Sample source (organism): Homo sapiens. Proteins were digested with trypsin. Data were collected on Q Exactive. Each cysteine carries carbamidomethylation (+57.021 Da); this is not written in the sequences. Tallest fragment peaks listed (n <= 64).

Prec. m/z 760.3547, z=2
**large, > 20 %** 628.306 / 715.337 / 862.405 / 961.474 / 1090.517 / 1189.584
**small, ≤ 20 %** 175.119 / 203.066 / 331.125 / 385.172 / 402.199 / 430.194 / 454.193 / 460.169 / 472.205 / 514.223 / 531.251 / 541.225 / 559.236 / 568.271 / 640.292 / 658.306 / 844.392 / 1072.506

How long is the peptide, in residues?
It has 14 residues.

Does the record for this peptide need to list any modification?
No, none to report.

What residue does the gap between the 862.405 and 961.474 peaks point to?
That is a gap of 99.069, so it matches valine (V) (residue mass 99.068).

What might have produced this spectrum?
SDQVEVFSPPGSDR
Match confidence: 0.99

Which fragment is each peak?
175.119 -> y1 | 203.066 -> b2 | 331.125 -> b3 | 402.199 -> a4 | 430.194 -> b4 | 454.193 -> int PPGSD | 472.205 -> int DQVE | 514.223 -> y5-NH3 | 531.251 -> y5 | 541.225 -> b5-H2O | 559.236 -> b5 | 628.306 -> y6 | 640.292 -> b6-H2O | 658.306 -> b6 | 715.337 -> y7 | 844.392 -> y8-H2O | 862.405 -> y8 | 961.474 -> y9 | 1072.506 -> y10-H2O | 1090.517 -> y10 | 1189.584 -> y11

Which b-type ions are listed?
b2, b3, b4, b5 and b6.

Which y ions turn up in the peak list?
y1, y5, y6, y7, y8, y9, y10 and y11.